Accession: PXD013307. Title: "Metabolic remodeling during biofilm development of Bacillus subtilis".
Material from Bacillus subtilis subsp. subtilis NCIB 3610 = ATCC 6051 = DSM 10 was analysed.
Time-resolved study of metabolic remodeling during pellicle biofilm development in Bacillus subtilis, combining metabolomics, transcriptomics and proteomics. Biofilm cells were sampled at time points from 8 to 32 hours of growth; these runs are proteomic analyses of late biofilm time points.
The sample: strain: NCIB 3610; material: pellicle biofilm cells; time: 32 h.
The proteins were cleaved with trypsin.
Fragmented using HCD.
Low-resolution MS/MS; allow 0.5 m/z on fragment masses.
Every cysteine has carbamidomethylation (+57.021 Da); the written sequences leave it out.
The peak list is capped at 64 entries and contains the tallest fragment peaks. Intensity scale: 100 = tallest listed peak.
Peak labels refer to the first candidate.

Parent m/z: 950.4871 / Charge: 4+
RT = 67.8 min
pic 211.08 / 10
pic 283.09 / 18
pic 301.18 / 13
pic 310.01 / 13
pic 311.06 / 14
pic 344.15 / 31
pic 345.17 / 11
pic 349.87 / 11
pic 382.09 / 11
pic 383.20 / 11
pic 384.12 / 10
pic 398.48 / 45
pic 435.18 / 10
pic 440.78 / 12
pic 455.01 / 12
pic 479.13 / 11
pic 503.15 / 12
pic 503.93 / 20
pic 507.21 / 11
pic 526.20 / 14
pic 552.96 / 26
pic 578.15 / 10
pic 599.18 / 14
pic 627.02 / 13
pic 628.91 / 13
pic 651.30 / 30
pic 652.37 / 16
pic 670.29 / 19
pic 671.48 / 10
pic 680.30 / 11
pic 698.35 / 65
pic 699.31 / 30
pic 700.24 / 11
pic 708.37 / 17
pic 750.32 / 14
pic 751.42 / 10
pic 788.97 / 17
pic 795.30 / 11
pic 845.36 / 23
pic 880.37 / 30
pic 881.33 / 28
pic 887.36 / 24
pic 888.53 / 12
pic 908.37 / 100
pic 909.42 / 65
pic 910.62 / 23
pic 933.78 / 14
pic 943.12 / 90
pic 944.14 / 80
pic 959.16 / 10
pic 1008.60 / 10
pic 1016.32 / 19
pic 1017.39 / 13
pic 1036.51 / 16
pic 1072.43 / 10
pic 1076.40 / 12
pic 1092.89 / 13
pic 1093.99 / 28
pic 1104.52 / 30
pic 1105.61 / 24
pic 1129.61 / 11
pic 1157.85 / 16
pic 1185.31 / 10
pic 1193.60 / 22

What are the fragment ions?
435.18 → y(3) +LFR
651.30 → y(5) +SE
750.32 → y(6) +V
887.36 → y(7) +H
1016.32 → y(8) +E
1129.61 → y(9) +I
943.12 → y(16)++
1092.89 → y(19)++ +NGE
599.18 → b(5)
698.35 → b(6) +V
349.87 → b(6)++
795.30 → b(7) +P
398.48 → b(7)++
908.37 → b(8) +I
503.15 → b(9)++ +P
1104.52 → b(10) +V
552.96 → b(10)++
670.29 → a(6)
680.30 → b(6)-H2O or y(11)++
652.37 → y(5) 13C
699.31 → b(6) 13C
888.53 → y(7) 13C
909.42 → b(8) 13C
1017.39 → y(8) 13C
1105.61 → b(10) 13C

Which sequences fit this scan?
{"QRAWGVPIPVFYAENGEPVITDETIEHVSELFR": "confident"}

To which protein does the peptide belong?
Isoleucine--tRNA ligase (ileS, Q45477), residues 455 to 487.

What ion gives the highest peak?
The signal at m/z 908.37 is annotated b(8): the first 8 residues (QRAWGVPI), charge 1+.

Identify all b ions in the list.
b5, b6, b7, b8, b9 and b10.

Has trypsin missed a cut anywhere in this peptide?
No cut occurred after R2, so the count is 1.